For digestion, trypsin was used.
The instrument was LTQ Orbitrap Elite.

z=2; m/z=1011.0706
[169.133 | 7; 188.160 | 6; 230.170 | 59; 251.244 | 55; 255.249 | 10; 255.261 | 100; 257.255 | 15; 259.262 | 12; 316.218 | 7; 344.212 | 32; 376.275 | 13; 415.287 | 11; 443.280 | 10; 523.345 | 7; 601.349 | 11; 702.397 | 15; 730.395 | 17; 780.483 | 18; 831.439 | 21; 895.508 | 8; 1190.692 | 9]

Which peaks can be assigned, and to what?
376.275 -> y1 +K[TMT6plex], 523.345 -> y2 +F, 780.483 -> y5 +SGL, 895.508 -> y6 +D, 1190.692 -> y9 +PVV, 344.212 -> b1 +[TMT6plex]-N, 443.280 -> b2 +V, 601.349 -> b4 +GT, 730.395 -> b5 +E, 831.439 -> b6 +T, 316.218 -> a1, 415.287 -> a2, 702.397 -> a5, 230.170 -> intact tag

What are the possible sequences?
[TMT6plex]-NVGTETPVVDSGLFK[TMT6plex] 99%

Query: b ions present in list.
b1, b2, b4, b5 and b6.

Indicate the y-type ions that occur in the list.
y1, y2, y5, y6 and y9.

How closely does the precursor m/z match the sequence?
The calculated m/z is 1011.0696, so the error is +1.0 ppm.

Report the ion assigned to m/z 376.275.
m/z 376.275 is assigned as y1, that is, the last residue (K), charge 1+.